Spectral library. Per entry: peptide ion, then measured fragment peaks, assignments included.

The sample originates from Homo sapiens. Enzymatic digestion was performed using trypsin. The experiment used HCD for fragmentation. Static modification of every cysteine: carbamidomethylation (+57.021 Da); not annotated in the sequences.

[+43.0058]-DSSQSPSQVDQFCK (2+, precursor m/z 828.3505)
129.102	31	y1-18
147.113	15	y1
159.041	11	b1
175.119	9	?
199.072	8	?
203.067	8	?
216.098	27	?
228.061	16	b2-18
239.114	8	?
240.134	18	?
246.072	13	b2
246.182	29	?
267.110	8	?
285.121	9	int(SSQ-18)
287.098	13	?
297.083	21	?
303.131	11	int(SSQ)
307.144	36	y2
313.152	11	int(QSP)
315.093	31	b3-18
324.132	10	?
325.187	30	?
332.121	8	?
353.182	26	?
367.136	16	?
375.225	10	?
400.149	9	?
412.221	10	int(PSQV)
426.183	9	?
436.218	37	?
440.191	8	?
443.152	13	b4-18
450.176	9	?
454.234	29	?
468.184	33	?
469.187	42	?
476.272	17	?
505.193	9	?
527.249	12	int(PSQVD)
548.196	15	b5
563.259	9	?
564.261	28	y4-18
581.273	10	?
582.271	44	y4
598.339	13	?
644.299	9	?
655.311	9	?
667.328	11	?
682.342	9	?
692.325	8	?
697.298	40	y5
710.326	15	?
729.387	9	?
766.400	8	?
784.410	13	?
796.366	24	y6
802.382	11	?
805.934	9	?
809.400	14	?
907.405	10	y7-17
924.419	12	y7
1011.459	23	y8
1108.509	100	y9
1195.542	49	y10
Confidence: 99%

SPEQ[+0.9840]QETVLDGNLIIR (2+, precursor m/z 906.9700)
101.071	5	Q immonium
102.055	10	E immonium
157.097	29	a2
169.133	7	?
175.119	22	y1
185.092	33	b2
199.107	7	int(PE-28)
213.087	5	?
227.102	15	int(PE)
240.098	10	?
241.082	6	?
258.108	13	int(Q[+0.9840]Q)
288.203	15	y2
296.124	15	b3-18
314.134	32	b3
331.161	5	?
341.145	5	?
355.161	8	?
356.144	16	int(PEQ[+0.9840])
364.198	5	?
369.139	6	?
401.287	12	y3
415.181	6	a4
425.165	7	b4-18
442.193	12	?
443.177	25	b4
460.203	10	?
479.223	8	?
484.203	7	int(PEQ[+0.9840]Q)
514.370	6	y4
553.225	6	b5-18
570.251	6	?
571.236	19	b5
591.325	8	?
592.309	14	?
613.246	7	int(PEQ[+0.9840]QE)
682.268	6	b6-18
685.435	65	y6
699.297	5	?
700.278	17	b6
704.409	7	?
783.316	11	b7-18
800.462	54	y7
801.330	7	b7
834.483	5	?
854.949	5	y15-17(2+)
862.962	7	?
863.460	10	y15(2+)
882.383	10	b8-18
888.458	11	?
889.447	8	?
897.967	9	parent-18(2+)
900.397	8	b8
913.546	100	y8
1012.614	50	y9
1113.662	76	y10
1224.696	8	y11-18
1242.705	59	y11
1352.759	5	y12-18
1353.740	11	y12-17
1370.763	43	y12
1499.808	21	y13
1627.870	5	?
1628.851	13	y14
Confidence: 99%